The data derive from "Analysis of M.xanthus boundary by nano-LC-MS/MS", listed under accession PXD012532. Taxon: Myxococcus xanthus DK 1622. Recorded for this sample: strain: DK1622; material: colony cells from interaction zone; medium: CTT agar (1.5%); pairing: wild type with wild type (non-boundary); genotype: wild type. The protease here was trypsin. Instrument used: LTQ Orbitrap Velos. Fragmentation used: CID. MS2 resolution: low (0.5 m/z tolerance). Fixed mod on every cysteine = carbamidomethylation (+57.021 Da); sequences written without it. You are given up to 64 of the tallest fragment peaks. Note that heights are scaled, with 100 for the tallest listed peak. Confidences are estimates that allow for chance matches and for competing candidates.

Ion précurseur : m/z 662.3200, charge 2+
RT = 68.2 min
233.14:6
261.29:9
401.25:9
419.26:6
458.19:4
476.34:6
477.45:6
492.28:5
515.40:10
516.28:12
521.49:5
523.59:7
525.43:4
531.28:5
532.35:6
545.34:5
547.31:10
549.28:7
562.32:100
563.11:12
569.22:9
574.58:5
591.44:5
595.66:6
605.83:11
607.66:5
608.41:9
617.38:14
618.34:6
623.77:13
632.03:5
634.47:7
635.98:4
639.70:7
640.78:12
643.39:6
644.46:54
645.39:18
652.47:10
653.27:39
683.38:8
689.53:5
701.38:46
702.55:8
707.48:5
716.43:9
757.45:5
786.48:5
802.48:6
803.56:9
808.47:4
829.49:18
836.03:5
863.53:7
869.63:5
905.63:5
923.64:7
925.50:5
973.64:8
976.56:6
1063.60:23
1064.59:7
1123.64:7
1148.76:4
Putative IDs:
  LFSFQGPGAEDR (prob. 0.99)
Modifications: none; Monoisotopic mass: 1322.6255 Da; Precursor error: -0.1 ppm; Backbone bonds with an ion: 8 of 11; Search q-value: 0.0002; Precursor neutral mass: 1322.625 Da; Order taken from the database: G8-A9, E10-R12
Peak assignments:
419.26 y3
547.31 y5
644.46 y6
701.38 y7
829.49 y8
976.56 y9
1063.60 y10
532.35 y10^2
605.83 y11^2
261.29 b2
905.63 b9
401.25 y3-H2O
683.38 y7-H2O
652.47 a6
653.27 precursor-H2O^2
645.39 y6+i
702.55 y7+i
1064.59 y10+i